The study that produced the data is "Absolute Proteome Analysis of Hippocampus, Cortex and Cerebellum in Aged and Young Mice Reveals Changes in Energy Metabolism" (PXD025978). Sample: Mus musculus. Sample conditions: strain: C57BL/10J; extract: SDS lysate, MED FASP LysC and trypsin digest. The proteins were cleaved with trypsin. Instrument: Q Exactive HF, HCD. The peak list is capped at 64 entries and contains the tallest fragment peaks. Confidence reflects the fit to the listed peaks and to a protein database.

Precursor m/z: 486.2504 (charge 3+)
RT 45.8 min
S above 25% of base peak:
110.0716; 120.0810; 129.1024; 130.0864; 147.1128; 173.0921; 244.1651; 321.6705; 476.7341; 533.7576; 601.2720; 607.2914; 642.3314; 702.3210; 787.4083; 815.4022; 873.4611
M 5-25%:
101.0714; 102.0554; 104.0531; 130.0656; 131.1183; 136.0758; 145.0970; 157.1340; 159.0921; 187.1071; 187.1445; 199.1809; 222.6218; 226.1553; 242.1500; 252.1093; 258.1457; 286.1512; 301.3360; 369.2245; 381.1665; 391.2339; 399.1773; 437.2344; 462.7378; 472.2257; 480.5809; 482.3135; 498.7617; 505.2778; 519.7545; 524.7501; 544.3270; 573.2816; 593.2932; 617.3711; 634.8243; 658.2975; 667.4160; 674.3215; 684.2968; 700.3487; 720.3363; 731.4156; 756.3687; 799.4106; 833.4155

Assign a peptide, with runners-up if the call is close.
REWETLHNFPK
Probability correct: 0.99

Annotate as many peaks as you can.
102.06 = imm E, 110.07 = imm H, 120.08 = imm F, 129.10 = y1-H2O, 130.09 = y1-NH3, 147.11 = y1, 159.09 = imm W, 226.16 = y2-H2O, 244.17 = y2, 252.11 = int(HN), 286.15 = b2, 321.67 = y5++, 391.23 = y3, 399.18 = int(HNF), 472.23 = b3, 476.73 = b7++, 505.28 = y4, 524.75 = b8-H2O++, 533.76 = b8++, 573.28 = a4, 601.27 = b4, 607.29 = b9++, 642.33 = y5, 674.32 = a5, 702.32 = b5, 787.41 = a6, 815.40 = b6

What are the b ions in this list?
b2, b3, b4, b5, b6, b7, b8 and b9.

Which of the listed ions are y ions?
y1, y2, y3, y4 and y5.